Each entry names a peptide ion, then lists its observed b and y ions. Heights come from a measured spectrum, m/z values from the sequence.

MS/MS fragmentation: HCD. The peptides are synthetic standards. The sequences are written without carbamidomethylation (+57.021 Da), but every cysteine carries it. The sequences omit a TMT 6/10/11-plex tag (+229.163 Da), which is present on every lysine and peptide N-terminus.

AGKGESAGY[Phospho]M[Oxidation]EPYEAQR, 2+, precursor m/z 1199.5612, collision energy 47
<pre>
175.119/79% <y1>
301.207/27% <b1>
303.178/14% <y2>
358.229/12% <b2>
374.215/66% <y3>
503.257/16% <y4>
558.824/30% <b8^2>
680.339/10% <b9^2>
715.487/27% <b3>
763.373/100% <y6>
772.508/20% <b4>
818.378/13% <b11^2>
892.416/10% <y7>
901.551/20% <b5>
988.583/12% <b6>
1059.620/11% <b7>
</pre>

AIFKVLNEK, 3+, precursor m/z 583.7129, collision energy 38
<pre>
301.207/94% <b1>
376.276/100% <y1>
414.291/62% <b2>
459.812/94% <b4^2>
505.318/44% <y2>
509.347/61% <b5^2>
561.360/32% <b3>
565.889/70% <b6^2>
594.889/36% <y6^2>
619.361/88% <y3>
622.910/36% <b7^2>
668.424/84% <y7^2>
687.431/43% <b8^2>
724.966/57% <y8^2>
732.445/76% <y4>
831.514/37% <y5>
</pre>

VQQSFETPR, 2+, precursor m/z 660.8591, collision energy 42
<pre>
175.119/79% <y1>
272.172/86% <y2>
329.239/99% <b1>
373.219/60% <y3>
457.297/85% <b2>
502.262/11% <y4>
585.356/68% <b3>
649.330/15% <y5>
672.388/100% <b4>
736.362/24% <y6>
819.456/46% <b5>
864.421/17% <y7>
948.499/65% <b6>
992.480/38% <y8>
1049.547/11% <b7>
</pre>

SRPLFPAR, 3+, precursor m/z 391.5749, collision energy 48
<pre>
172.108/5% <y3^2>
175.119/100% <y1>
237.155/9% <b2^2>
246.156/14% <y2>
285.682/7% <b3^2>
317.202/19% <b1>
342.224/15% <b4^2>
343.209/43% <y3>
350.711/1% <y6^2>
415.758/5% <b5^2>
464.284/1% <b6^2>
490.277/22% <y4>
570.356/1% <b3>
603.361/10% <y5>
683.440/3% <b4>
700.414/13% <y6>
</pre>

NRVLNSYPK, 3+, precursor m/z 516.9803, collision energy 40
<pre>
237.168/17% <y2^2>
250.661/13% <b2^2>
300.195/4% <b3^2>
344.213/4% <b1>
356.737/3% <b4^2>
376.276/50% <y1>
413.758/10% <b5^2>
457.274/18% <b6^2>
473.328/100% <y2>
500.314/3% <b2>
525.313/13% <y7^2>
538.806/8% <b7^2>
587.333/3% <b8^2>
599.383/2% <b3>
636.392/9% <y3>
712.467/2% <b4>
723.424/7% <y4>
826.510/4% <b5>
837.467/5% <y5>
913.542/9% <b6>
950.551/3% <y6>
1049.619/16% <y7>
1076.605/10% <b7>
</pre>

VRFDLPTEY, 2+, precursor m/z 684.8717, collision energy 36
<pre>
182.081/11% <y1>
329.239/3% <b1>
374.221/100% <b4^2>
412.171/2% <y3>
430.763/14% <b5^2>
479.290/21% <b6^2>
485.340/2% <b2>
509.224/10% <y4>
529.813/16% <b7^2>
594.335/27% <b8^2>
622.308/5% <y5>
632.408/1% <b3>
747.435/56% <b4>
860.519/19% <b5>
1058.620/7% <b7>
1187.662/5% <b8>
</pre>